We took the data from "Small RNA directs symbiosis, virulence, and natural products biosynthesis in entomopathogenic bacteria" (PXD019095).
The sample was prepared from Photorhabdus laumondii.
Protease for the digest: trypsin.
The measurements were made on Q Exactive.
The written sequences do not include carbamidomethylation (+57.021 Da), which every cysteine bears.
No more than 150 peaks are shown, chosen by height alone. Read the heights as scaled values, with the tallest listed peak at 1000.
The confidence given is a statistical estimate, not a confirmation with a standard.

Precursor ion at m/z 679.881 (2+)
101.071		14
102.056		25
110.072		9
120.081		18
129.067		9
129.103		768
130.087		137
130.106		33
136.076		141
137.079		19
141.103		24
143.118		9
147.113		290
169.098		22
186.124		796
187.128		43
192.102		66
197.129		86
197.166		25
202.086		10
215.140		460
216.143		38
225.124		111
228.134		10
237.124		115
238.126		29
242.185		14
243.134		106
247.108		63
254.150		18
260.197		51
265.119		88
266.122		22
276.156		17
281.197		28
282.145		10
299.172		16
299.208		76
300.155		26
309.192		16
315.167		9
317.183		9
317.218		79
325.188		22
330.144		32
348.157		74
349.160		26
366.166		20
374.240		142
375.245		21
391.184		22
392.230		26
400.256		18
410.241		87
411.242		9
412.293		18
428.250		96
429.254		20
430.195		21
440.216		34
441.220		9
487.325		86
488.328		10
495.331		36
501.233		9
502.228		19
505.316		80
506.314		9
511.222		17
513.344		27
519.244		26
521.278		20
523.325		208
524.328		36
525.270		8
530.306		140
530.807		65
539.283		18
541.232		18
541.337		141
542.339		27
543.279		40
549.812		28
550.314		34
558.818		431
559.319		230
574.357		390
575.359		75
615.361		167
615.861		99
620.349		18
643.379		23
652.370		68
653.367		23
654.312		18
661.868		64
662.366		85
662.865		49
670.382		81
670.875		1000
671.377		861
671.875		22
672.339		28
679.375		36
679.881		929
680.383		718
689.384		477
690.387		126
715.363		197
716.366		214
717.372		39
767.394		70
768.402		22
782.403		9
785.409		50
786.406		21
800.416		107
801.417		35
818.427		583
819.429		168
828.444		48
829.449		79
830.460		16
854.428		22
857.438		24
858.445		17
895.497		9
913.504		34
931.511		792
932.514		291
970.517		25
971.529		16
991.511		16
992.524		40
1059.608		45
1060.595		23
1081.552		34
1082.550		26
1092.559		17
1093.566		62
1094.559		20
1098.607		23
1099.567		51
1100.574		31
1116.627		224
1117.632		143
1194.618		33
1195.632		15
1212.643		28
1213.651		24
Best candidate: ELGKLEN[Deamidated]SLGGIK
How sure: secure
Modifications: deamidation on N7
Share of listed intensity explained: 83%
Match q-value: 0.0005
Protein: Small ribosomal subunit protein uS2 (rpsB, Q7N8P7)
Measured neutral mass: 1357.747 Da
Stretches of unproven order: none
Fragment ions:
mz,ion
102.056,a1+
129.103,y1-H2O+
130.087,y1-NH3+
130.106,y1-H2O+ 13C
147.113,y1+
186.124,GK internal
187.128,GK internal 13C
215.140,a2+
216.143,a2+ 13C
225.124,b2-H2O+
228.134,LGG internal
242.185,y2-H2O+
243.134,b2+
260.197,y2+
282.145,b3-H2O+
299.208,y3-H2O+
300.155,b3+
315.167,SLGG internal
317.218,y3+
374.240,y4+
375.245,y4+ 13C
400.256,a4+
410.241,b4-H2O+
411.242,b4-H2O+ 13C
412.293,LGKL internal
428.250,b4+
429.254,b4+ 13C
487.325,y5+
488.328,y5+ 13C
513.344,a5+
523.325,b5-H2O+
524.328,b5-H2O+ 13C
530.306,y10++
530.807,y10++ 13C
541.337,b5+
542.339,b5+ 13C
549.812,y11-H2O++
550.314,y11-H2O++ 13C
558.818,y11++
559.319,y11++ 13C
574.357,y6+
575.359,y6+ 13C
615.361,y12++
615.861,y12++ 13C
652.370,b6-H2O+
653.367,b6-H2O+ 13C
670.382,b6+
670.875,precursor-H2O++
671.377,precursor-H2O++ 13C
671.875,precursor-H2O++ 13C2
679.881,precursor++
680.383,precursor++ 13C
689.384,y7+
690.387,y7+ 13C
767.394,b7-H2O+
768.402,b7-H2O+ 13C
785.409,b7+
786.406,b7+ 13C
800.416,y8-H2O+
801.417,y8-H2O+ 13C
818.427,y8+
819.429,y8+ 13C
854.428,b8-H2O+
913.504,y9-H2O+
931.511,y9+
932.514,y9+ 13C
1059.608,y10+
1060.595,y10+ 13C
1081.552,b11-H2O+
1082.550,b11-H2O+ 13C
1098.607,y11-H2O+
1099.567,b11+
1100.574,b11+ 13C
1116.627,y11+
1117.632,y11+ 13C
1212.643,b12+
1213.651,b12+ 13C